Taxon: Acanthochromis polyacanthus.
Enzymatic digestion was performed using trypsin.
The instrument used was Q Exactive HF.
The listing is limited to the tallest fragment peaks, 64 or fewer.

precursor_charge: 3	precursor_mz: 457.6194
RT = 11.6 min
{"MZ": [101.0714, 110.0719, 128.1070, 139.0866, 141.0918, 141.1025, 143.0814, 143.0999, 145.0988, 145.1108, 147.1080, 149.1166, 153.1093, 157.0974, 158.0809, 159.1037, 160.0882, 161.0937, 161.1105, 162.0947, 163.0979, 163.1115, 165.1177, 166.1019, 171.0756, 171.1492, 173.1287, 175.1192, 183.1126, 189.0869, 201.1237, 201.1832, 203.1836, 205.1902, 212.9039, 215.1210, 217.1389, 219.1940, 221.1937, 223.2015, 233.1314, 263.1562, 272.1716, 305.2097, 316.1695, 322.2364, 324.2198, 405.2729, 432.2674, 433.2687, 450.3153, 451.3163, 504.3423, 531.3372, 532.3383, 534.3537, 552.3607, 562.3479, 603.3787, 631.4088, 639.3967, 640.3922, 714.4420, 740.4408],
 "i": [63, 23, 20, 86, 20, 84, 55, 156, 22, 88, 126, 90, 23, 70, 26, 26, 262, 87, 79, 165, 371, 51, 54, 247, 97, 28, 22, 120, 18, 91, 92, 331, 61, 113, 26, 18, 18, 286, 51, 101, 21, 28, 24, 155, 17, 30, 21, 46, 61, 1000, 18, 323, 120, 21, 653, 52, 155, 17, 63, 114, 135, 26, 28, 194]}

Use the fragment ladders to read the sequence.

With m/z 457.6194 and charge 3+, the precursor has a neutral mass of 1369.836 Da.

Start at 19.018 (water plus a proton) and follow the y series from the C-terminus:
y1 451.3163: +432.2985 = K(+304.21)
y2 552.3607: +101.0444 = T
y3 639.3967: +87.0360 = S
y4 740.4408: +101.0441 = T
Gap from the last y ion to MH+: 630.40 = residues not identified by this step

Series: b; read from: N-terminus; start: a proton (1.007):
b1 433.2687: +432.2614 = Q with the terminal +304.21
b2 532.3383: +99.0696 = V
b3 631.4088: +99.0705 = V

The peptide in the match is (+304.21)-QVVTSTK(+304.21), at 1369.839 Da by calculation.

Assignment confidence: 99%
Matched peaks: immonium Q (101.0714), whole tag (305.2097), a1 (405.2729), b1 (433.2687), y1 (451.3163), a2 (504.3423), b2 (532.3383), y2-H2O (534.3537), y2 (552.3607), b3 (631.4088), y3 (639.3967), b4-H2O (714.4420), y4 (740.4408)